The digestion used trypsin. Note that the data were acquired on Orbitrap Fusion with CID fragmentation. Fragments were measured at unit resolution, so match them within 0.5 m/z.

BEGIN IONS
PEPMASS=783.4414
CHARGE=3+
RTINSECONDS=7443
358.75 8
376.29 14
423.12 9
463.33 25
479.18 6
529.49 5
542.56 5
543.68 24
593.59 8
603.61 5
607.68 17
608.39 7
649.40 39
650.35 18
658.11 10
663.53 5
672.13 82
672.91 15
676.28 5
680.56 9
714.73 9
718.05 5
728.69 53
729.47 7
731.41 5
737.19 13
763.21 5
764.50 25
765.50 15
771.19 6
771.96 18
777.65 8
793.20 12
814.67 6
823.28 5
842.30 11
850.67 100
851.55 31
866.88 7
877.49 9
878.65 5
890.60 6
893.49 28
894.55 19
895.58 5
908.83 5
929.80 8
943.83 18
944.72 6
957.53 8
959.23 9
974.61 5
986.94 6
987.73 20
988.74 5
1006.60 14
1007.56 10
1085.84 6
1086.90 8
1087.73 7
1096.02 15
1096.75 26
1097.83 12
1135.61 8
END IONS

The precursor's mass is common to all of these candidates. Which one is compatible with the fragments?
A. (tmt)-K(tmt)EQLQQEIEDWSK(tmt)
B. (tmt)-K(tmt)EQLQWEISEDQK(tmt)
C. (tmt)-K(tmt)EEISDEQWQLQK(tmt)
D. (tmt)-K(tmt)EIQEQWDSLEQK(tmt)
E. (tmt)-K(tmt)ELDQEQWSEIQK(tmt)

A - (tmt)-K(tmt)EQLQQEIEDWSK(tmt). Looking at matched b and y ions, we get 20 for A, 8 for B, 5 for C, 8 for D and 5 for E.

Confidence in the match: almost certain
Peak identities: b_2++ at 358.75, y_1+ at 376.29, y_2+ at 463.33, b_6++ at 607.68, y_3+ at 649.40, y_3+ M+1 at 650.35, b_7++ at 672.13, b_8++ at 728.69, y_4+ at 764.50, y_4+ M+1 at 765.50, p-H2O+++ at 777.65, b_9++ at 793.20, b_10++ at 850.67, y_5+ at 893.49, y_5+ M+1 at 894.55, b_11++ at 943.83, b_4+ at 957.53, y_6+ at 1006.60, y_6+ M+1 at 1007.56, b_5+ at 1085.84, y_7+ at 1135.61